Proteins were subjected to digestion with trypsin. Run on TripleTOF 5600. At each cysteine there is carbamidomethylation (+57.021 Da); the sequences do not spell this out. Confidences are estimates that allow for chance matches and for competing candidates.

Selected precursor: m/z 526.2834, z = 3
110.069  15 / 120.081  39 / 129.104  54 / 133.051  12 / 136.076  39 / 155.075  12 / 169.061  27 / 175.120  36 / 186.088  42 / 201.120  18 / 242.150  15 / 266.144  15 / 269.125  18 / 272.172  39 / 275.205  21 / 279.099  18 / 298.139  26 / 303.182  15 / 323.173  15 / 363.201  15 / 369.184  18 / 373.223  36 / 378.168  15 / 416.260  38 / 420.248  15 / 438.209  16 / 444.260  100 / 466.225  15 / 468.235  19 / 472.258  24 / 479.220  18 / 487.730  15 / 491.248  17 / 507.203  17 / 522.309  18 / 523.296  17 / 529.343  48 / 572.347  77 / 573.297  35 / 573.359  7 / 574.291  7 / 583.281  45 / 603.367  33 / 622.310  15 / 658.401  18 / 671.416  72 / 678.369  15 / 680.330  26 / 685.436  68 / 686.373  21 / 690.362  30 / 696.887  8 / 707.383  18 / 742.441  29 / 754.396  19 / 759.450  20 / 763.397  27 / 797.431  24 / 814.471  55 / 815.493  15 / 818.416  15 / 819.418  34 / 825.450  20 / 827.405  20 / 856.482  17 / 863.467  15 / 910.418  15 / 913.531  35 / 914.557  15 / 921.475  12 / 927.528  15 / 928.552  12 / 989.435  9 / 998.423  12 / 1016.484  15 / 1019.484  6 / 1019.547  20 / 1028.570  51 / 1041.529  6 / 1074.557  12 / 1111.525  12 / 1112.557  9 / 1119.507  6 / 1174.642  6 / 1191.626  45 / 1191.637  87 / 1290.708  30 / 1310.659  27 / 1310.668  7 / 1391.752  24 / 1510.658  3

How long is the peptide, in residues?
14 residues in total.

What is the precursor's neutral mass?
Evaluating 3 × (m/z − 1.00728) gives 1575.828 Da.

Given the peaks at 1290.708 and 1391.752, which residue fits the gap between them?
Spacing 101.044 -> threonine (T), residue mass 101.048.

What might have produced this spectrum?
GQTVYDVELKATPR (very strong)

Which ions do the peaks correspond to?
[(136.076, "immonium Y"), (169.061, "b2-17"), (175.120, "y1"), (186.088, "b2"), (269.125, "b3-18"), (272.172, "y2"), (369.184, "b4-17"), (373.223, "y3"), (378.168, "internal VYD"), (444.260, "y4"), (572.347, "y5"), (685.436, "y6"), (814.471, "y7"), (913.531, "y8"), (1028.570, "y9"), (1191.637, "y10"), (1290.708, "y11"), (1391.752, "y12")]

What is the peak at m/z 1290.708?
mz=1290.708; ion=y11; description=the last 11 residues (VYDVELKATPR), charge 1+

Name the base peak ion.
That peak, m/z 444.260, is y4: the last 4 residues (ATPR), charge 1+.

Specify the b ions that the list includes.
b2.

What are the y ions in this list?
y1, y2, y3, y4, y5, y6, y7, y8, y9, y10, y11 and y12.